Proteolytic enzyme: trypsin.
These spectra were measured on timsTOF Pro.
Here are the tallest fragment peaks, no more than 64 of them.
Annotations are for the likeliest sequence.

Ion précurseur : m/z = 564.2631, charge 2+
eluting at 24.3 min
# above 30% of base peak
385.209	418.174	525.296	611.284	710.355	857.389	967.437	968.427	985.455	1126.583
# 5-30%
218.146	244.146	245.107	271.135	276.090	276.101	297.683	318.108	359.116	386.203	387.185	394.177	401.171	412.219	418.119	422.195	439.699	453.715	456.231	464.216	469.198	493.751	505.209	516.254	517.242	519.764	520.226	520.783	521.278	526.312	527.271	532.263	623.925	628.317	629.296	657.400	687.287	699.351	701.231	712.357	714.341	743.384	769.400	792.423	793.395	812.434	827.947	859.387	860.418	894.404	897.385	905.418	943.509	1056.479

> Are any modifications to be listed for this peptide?
Yes, modified as follows: oxidation on M4.

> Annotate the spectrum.
218.146 is y2+ +AK | 464.216 is y4+ +MD | 611.284 is y5+ +F | 710.355 is y6+ +V | 857.389 is y7+ +M(+15.99) | 985.455 is y8+ +Q | 1056.479 is y9+ +A | 271.135 is b3+ +AAQ | 418.174 is b4+ +M(+15.99) | 517.242 is b5+ +V | 967.437 is y8-H2O+ | 968.427 is y8-NH3+ | 520.226 is y9-NH3++ | 532.263 is p-CH4SO++ | 276.101 is int QM(+15.99) | 394.177 is int M(+15.99)VF

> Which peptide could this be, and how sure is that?
  AAQM(+15.99)VFMDAK (confidence 99%)

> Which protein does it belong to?
aminomethyltransferase (gcvT, A0A0H3CD57), residues 171 to 180.